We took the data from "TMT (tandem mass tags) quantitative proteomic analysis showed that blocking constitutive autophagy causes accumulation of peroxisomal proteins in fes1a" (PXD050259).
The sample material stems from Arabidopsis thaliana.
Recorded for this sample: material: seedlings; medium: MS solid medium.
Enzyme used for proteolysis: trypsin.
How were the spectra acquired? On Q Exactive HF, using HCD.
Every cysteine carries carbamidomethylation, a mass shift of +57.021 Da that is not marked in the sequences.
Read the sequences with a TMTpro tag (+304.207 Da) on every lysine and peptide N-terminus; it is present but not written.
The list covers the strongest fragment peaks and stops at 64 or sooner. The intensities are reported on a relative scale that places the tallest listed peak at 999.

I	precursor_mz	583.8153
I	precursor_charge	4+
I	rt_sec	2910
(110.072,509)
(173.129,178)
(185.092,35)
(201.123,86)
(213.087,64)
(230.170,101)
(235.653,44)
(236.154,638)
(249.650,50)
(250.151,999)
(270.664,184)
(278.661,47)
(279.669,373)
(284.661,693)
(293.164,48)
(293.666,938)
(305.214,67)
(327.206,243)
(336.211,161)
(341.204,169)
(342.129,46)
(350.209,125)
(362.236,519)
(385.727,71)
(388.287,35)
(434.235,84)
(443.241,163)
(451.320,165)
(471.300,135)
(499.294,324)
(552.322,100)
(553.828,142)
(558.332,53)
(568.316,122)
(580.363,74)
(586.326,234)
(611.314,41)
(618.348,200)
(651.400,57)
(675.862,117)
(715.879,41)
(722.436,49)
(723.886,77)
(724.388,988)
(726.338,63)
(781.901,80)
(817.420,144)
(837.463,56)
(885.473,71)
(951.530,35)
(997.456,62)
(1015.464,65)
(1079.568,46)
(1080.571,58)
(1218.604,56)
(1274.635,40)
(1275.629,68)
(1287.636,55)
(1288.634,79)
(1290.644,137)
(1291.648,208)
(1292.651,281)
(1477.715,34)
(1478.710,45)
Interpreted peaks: 110.07 -> imm. H; 173.13 -> internal-SL-28; 185.09 -> internal-DP-28; 201.12 -> internal-SL; 213.09 -> internal-DP; 250.15 -> b2(2+); 284.66 -> b3-18(2+); 293.67 -> b3(2+); 305.21 -> whole tag; 341.20 -> b4-18(2+); 342.13 -> internal-PDE; 350.21 -> b4(2+); 362.24 -> b1; 385.73 -> b5(2+); 434.24 -> b6-18(2+); 443.24 -> b6(2+); 451.32 -> y1; 471.30 -> a2; 499.29 -> b2; 553.83 -> y7(2+); 558.33 -> a3; 568.32 -> b3-18; 580.36 -> y2; 586.33 -> b3; 611.31 -> internal-PDELR; 618.35 -> y8(2+); 651.40 -> y3; 675.86 -> y9(2+); 715.88 -> y10-17(2+); 722.44 -> y4; 724.39 -> y10(2+); 726.34 -> internal-PDELRD; 781.90 -> y11(2+); 817.42 -> y12(2+); 837.46 -> y5; 885.47 -> b6
Best hit: GHSLADPDELRDAAEK (confident)
Chemical formula: C87[13C]14H164N24[15N]4O34
Monoisotopic mass: 2331.2316 Da
Error: +0.2 ppm
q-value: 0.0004
Residues the ladder does not order: L10-R11